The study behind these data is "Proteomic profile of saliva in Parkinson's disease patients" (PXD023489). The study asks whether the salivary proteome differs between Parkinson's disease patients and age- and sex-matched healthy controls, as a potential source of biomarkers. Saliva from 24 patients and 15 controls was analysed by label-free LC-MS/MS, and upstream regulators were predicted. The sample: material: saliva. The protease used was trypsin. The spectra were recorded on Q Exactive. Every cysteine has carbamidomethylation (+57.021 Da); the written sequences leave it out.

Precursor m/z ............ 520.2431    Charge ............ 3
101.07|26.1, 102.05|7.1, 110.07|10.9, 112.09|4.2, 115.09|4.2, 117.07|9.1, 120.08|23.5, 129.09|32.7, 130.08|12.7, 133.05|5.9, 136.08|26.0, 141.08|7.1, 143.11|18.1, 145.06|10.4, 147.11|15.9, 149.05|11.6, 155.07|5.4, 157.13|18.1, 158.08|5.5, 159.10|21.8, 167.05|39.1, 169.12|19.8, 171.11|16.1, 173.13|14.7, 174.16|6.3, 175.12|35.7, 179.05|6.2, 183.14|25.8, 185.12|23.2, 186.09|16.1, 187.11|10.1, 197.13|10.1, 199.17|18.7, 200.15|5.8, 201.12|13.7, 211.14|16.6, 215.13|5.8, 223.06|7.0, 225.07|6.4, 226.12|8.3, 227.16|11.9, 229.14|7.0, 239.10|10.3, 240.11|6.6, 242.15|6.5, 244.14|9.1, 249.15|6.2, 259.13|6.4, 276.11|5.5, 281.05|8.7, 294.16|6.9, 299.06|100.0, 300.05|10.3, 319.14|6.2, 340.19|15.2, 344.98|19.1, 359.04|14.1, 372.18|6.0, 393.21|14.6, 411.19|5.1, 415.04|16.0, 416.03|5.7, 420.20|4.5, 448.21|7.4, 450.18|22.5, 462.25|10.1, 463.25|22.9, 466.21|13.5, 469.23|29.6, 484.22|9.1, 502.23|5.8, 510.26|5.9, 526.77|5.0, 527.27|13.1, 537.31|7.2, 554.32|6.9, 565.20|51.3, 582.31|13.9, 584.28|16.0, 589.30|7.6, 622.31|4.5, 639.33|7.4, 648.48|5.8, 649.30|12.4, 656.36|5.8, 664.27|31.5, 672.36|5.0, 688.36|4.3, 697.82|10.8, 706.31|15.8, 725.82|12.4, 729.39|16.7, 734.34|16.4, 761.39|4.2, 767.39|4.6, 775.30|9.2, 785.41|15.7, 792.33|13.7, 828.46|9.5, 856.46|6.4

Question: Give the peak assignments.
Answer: 175.12 [y1], 450.18 [y3], 565.20 [y4], 664.27 [y5], 792.33 [y6], 211.14 [b2], 340.19 [b3], 469.23 [b4], 582.31 [b5], 767.39 [b7], 775.30 [y6-NH3], 554.32 [a5], 101.07 [immonium Q], 112.09 [immonium R-NH3]

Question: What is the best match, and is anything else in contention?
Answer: PLEELGQQVDCDR (99%)

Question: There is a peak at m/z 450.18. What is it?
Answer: Peak at m/z 450.18, assigned y3: the last 3 residues (CDR), charge 1+.

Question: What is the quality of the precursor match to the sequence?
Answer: The mass error is -1.2 ppm, as the calculated m/z is 520.2437.

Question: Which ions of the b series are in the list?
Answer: b2, b3, b4, b5 and b7.

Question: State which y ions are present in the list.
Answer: y1, y3, y4, y5 and y6.